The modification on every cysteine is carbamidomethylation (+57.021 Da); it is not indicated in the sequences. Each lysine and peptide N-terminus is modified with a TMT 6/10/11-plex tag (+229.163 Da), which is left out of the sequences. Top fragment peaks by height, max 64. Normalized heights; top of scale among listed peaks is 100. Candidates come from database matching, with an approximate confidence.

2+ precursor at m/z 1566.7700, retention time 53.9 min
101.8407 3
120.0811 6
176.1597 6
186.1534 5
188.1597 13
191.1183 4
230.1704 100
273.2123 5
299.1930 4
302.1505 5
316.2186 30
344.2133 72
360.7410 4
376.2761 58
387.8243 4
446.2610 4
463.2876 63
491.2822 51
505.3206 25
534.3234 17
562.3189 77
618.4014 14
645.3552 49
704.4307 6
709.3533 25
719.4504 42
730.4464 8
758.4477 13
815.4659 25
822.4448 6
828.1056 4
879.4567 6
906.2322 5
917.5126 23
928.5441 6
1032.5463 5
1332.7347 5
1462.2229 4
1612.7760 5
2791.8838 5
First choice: NFAM[Oxidation]IGLGCGEGGEVVVTDM[Oxidation]DTIEK
ID confidence: good, 90%
Modified residues: oxidation on M4 and oxidation on M20; Error: +0.8 ppm; Matched intensity: 86%; Source protein: Ubiquitin-like modifier-activating enzyme 1 (Uba1, Q02053); Protein positions: 486-510; Protein's organism: Mus musculus
Fragment annotation:
imm. F: 120.0811
whole tag: 230.1704
a1: 316.2186
b1: 344.2133
y1: 376.2761
a2: 463.2876
b2: 491.2822
y2: 505.3206
a3: 534.3234
b3: 562.3189
y3: 618.4014
b4-CH4SO: 645.3552
b4: 709.3533
y4: 719.4504
b6-CH4SO: 815.4659
b5: 822.4448
b6: 879.4567
y6-CH4SO: 917.5126
b7-CH4SO: 928.5441
b8-NH3: 1032.5463

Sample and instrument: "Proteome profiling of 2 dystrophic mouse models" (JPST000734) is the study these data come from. The origin of the sample is Mus musculus. The sample: strain: C57BL/6 background; material: tibialis anterior muscle; health: mixed: healthy and Duchenne muscular dystrophy models; time: 80 weeks of age; multiplexed genotypes: wild type, mdx, mdx52 (3 mice each); fraction: IEF fraction 09. Cleaved with trypsin. Instrument: Q Exactive, HCD.